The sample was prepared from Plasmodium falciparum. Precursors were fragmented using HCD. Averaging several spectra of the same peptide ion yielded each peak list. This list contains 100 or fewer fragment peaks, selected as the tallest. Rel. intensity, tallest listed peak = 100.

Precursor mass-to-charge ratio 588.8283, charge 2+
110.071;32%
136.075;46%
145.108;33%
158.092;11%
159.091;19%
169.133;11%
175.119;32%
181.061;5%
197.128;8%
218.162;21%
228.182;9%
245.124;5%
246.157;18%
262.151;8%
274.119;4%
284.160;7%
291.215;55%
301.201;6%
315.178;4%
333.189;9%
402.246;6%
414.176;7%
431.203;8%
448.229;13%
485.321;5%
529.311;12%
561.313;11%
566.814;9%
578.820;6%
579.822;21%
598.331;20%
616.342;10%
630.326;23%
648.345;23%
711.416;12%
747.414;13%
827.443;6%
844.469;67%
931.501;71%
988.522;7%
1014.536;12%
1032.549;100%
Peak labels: 175.119 y1, 262.151 y2, 448.229 y3, 561.313 y4, 648.345 y5, 747.414 y6, 844.469 y7, 931.501 y8, 246.157 b1, 333.189 b2, 529.311 b4, 616.342 b5, 158.092 y1-NH3, 245.124 y2-NH3, 431.203 y3-NH3, 827.443 y7-NH3, 315.178 b2-H2O, 598.331 b5-H2O, 711.416 b6-H2O, 218.162 a1, 402.246 a3, 579.822 prec-H2O 2+, 169.133 PV-CO internal, 197.128 PV internal, 274.119 WS internal, 284.160 SPV internal, 159.091 imm W, 145.108 cleaved tag
Top candidate: (itraq4)-TSPVSLWSR (firm, 99%)
Chemical formula: C50[13C]3H85N14[15N]O15
Matched intensity: 60%
Stretches of unproven order: none